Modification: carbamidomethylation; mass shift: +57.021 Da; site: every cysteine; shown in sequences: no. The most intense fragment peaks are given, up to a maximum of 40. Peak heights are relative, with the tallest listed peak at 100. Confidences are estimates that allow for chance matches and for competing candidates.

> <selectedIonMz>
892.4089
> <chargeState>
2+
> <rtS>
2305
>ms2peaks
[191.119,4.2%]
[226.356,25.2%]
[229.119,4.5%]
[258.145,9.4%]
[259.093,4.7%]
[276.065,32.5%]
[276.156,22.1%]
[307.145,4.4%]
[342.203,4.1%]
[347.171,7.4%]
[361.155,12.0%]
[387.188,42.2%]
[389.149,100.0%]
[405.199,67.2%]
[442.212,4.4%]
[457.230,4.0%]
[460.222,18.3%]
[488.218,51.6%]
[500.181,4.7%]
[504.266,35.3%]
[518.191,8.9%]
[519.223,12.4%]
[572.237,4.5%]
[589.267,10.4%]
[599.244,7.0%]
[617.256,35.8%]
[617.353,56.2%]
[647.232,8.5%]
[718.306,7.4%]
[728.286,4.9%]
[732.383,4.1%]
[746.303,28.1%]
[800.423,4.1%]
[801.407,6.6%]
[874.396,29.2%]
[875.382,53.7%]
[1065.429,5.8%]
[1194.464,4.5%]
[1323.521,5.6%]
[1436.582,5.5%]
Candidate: PVEEAEEEAPEASTAPK
Certainty: weak, 60%
Other contenders: none close
Marked peaks: 800.42 y8

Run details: Sample organism: Homo sapiens. The study tests whether a molecular glue-based PROTAC (CV2a), linking a 14-3-3/ERα stabilizer to a VHL ligand, stabilizes the 14-3-3/ERα complex in cells. MCF7 cells were treated with vehicle (DMSO) or 10 µM CV2a for 6 or 24 h, and endogenous 14-3-3 was immunoprecipitated and its interactors were profiled by label-free LC-MS/MS. The sample: strain: MCF7; material: cells; extract: pan-14-3-3 immunoprecipitation. Enzymatic digestion was performed using trypsin. Acquisition details: instrument Orbitrap Exploris 480, fragmentation HCD.